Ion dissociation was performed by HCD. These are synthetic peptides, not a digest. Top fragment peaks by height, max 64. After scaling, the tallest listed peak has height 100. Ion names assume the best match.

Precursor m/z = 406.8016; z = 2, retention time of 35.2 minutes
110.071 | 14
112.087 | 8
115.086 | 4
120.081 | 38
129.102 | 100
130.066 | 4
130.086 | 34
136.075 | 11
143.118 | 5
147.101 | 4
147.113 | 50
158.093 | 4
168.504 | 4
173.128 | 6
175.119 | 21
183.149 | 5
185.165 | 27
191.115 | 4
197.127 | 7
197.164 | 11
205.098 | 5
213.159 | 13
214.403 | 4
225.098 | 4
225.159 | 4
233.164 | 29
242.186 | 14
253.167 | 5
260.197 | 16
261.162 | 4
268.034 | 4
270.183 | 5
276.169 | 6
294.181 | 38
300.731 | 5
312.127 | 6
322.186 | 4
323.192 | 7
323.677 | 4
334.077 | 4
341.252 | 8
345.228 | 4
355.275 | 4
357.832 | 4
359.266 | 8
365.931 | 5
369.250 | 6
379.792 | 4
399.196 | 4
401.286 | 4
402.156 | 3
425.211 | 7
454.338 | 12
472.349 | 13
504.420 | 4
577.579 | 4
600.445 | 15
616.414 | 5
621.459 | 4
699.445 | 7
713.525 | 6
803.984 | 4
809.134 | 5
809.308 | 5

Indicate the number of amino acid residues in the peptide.
A total of 7 residues.

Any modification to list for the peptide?
No reportable modification.

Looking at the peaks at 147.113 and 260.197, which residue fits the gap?
The distance between the peaks is 113.084, which fits the residue mass of leucine or isoleucine (L/I), 113.084.

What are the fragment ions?
129.102 y1-H2O
147.113 y1
130.086 y1-NH3
185.165 a2
260.197 y2
600.445 y5
242.186 y2-H2O
472.349 y4
213.159 b2
454.338 b4
341.252 b3
359.266 y3
713.525 y6
300.731 y5 2+

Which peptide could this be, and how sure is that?
VLKLVLK
Reliability: secure

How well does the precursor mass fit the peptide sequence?
With a calculated m/z of 406.8020, the error comes to -1.1 ppm.